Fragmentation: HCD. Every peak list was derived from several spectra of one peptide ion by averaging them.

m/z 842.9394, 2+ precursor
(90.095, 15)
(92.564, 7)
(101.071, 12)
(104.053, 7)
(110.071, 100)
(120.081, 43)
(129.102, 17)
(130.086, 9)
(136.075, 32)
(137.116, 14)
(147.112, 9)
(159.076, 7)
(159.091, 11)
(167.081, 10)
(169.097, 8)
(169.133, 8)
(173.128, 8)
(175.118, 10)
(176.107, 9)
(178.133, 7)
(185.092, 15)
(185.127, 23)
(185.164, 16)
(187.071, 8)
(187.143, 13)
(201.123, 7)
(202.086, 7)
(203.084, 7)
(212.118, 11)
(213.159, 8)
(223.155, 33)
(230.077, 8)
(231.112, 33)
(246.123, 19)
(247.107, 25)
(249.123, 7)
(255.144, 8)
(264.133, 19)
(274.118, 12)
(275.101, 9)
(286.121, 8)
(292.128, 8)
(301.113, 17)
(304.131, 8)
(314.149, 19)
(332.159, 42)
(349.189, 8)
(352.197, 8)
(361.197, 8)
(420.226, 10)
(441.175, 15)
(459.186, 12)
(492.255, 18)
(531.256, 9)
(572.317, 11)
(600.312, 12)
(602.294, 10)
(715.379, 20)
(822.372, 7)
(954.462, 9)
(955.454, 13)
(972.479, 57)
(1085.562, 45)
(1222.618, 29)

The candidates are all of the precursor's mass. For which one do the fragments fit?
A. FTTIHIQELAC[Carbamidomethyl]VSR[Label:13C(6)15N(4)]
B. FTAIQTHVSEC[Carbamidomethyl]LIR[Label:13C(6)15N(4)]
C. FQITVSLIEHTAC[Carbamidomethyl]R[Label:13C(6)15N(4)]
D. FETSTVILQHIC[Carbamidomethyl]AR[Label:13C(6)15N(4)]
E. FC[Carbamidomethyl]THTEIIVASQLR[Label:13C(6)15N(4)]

Choice A (FTTIHIQELAC[Carbamidomethyl]VSR[Label:13C(6)15N(4)]).

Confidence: 99%
Fragment ions: [(101.071, "Imm-Q"), (110.071, "Imm-H"), (120.081, "Imm-F"), (185.127, "y1"), (231.112, "b2-H2O"), (249.123, "b2"), (332.159, "b3-H2O"), (352.197, "int TIH"), (531.256, "y4"), (572.317, "a5"), (600.312, "b5"), (602.294, "y5"), (715.379, "y6"), (954.462, "y8-H2O"), (955.454, "y8-NH3"), (972.479, "y8"), (1085.562, "y9"), (1222.618, "y10")]